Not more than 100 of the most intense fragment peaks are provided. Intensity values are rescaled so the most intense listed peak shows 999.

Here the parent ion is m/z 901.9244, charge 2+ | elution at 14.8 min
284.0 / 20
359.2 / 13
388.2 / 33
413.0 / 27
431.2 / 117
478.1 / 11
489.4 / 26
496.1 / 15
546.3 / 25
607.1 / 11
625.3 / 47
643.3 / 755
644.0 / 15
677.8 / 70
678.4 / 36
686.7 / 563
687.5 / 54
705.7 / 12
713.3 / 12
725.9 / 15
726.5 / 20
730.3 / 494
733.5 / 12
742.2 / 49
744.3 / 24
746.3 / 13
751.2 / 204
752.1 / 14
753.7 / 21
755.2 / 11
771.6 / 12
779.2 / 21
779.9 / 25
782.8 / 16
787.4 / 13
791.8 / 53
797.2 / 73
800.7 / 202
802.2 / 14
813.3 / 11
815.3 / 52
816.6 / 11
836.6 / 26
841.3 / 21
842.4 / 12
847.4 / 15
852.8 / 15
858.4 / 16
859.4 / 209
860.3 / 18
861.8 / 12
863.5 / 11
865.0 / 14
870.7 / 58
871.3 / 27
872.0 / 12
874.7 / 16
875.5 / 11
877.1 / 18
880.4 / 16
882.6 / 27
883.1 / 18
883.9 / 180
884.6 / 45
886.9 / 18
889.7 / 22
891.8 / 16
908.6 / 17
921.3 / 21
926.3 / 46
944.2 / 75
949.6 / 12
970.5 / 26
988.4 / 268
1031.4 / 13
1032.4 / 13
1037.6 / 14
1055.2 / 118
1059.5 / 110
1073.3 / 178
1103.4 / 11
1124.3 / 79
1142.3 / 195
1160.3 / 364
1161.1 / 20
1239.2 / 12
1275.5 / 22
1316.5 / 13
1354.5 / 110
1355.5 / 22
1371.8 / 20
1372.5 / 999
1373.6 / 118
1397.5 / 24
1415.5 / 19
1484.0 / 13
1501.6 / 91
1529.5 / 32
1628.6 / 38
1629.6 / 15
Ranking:
  TTVEPDTAEESPGTNVR	high, 99%
Mods: none
Chemical formula: C73H119N21O32
Monoisotopic mass: 1801.8330 Da
Explained intensity: 81%
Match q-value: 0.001
Organism: Halobacterium salinarum
Observed mass: 1801.834 Da
Explained peaks: 284.0 b3-H2O; 388.2 y3; 413.0 b4-H2O; 431.2 b4; 489.4 y4; 546.3 y5; 643.3 y6; 677.8 y13-H2O^2+; 686.7 y13^2+; 730.3 y7; 744.3 b7; 751.2 y14^2+; 791.8 y15-H2O^2+; 797.2 b8-H2O; 800.7 y15^2+; 815.3 b8; 841.3 y8-H2O; 859.4 y8; 860.3 y8 isotope; 926.3 b9-H2O; 944.2 b9; 970.5 y9-H2O; 988.4 y9; 1055.2 b10-H2O; 1059.5 y10; 1073.3 b10; 1142.3 b11-H2O; 1160.3 y11 or b11; 1275.5 y12; 1354.5 y13-H2O; 1372.5 y13; 1373.6 y13 isotope; 1397.5 b14-H2O; 1501.6 y14; 1529.5 b15; 1628.6 b16; 1629.6 b16 isotope

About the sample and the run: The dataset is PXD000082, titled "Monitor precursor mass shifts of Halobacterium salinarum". Organisms in this study: Halobacterium salinarum and Homo sapiens. Cells lysed; gas vesicles removed by flotation and ultracentrifugation (GV-depleted lysate); proteins trypsin-digested, C18 spin-column cleanup; LC-MS/MS on LTQ-Orbitrap XL, SEQUEST search. Sample details: strain: NRC-1; material: gas vesicle-depleted cell lysate; medium: complex Halobacterium medium with trace metals (CM+). The digesting enzyme was trypsin. The experiment used CID for fragmentation. Expect fragment mass errors of up to 0.5 m/z.